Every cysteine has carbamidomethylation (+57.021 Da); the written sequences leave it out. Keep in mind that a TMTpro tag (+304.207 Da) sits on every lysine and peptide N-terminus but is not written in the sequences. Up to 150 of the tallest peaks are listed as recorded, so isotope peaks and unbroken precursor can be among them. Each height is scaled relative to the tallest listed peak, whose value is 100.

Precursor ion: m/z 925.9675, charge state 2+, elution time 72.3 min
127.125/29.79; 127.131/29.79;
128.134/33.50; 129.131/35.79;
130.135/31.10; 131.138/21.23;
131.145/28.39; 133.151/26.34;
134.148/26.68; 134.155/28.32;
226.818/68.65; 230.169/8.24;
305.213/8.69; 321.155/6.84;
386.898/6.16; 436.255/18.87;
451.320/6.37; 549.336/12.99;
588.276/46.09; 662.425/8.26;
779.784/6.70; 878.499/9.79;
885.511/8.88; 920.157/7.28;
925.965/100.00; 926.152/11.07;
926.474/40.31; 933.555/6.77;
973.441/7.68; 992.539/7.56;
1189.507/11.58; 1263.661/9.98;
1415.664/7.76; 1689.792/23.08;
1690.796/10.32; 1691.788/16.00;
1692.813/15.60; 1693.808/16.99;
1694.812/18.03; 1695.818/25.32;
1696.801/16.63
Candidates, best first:
#1 MLLSENVGDYSYR 99%
Mods: only the fixed ones
Calculated mass: 1849.9205 Da
Precursor error: -0.0 ppm
Matched intensity: 68%
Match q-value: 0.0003
From protein: Uncharacterized protein (Bd0012, Q6MRR0)
Precursor neutral mass: 1849.920 Da
Identified fragments: 588.28 is y4 | 973.44 is y8 | 1189.51 is y10 | 1415.66 is y12 | 436.26 is b1 | 549.34 is b2 | 662.43 is b3 | 878.50 is b5 | 992.54 is b6 | 1263.66 is b9 | 321.16 is y2-NH3 | 925.97 is p²⁺ | 305.21 is intact tag | 127.13 is reporter | 127.13 is reporter | 128.13 is reporter | 129.13 is reporter | 130.14 is reporter | 131.14 is reporter | 131.15 is reporter | 133.15 is reporter | 134.15 is reporter | 134.16 is reporter | 926.47 is p²⁺+i

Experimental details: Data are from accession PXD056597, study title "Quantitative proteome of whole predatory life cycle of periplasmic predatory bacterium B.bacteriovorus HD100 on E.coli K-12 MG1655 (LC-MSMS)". Sample species: Bdellovibrio bacteriovorus HD100. Conditions of this sample: strain: HD100 and K-12 MG1655; material: cell pellet; genotype: wild type; medium: Ca/HEPES buffer. Proteins were digested with trypsin. The experiment used Orbitrap Fusion Lumos as its mass spectrometer.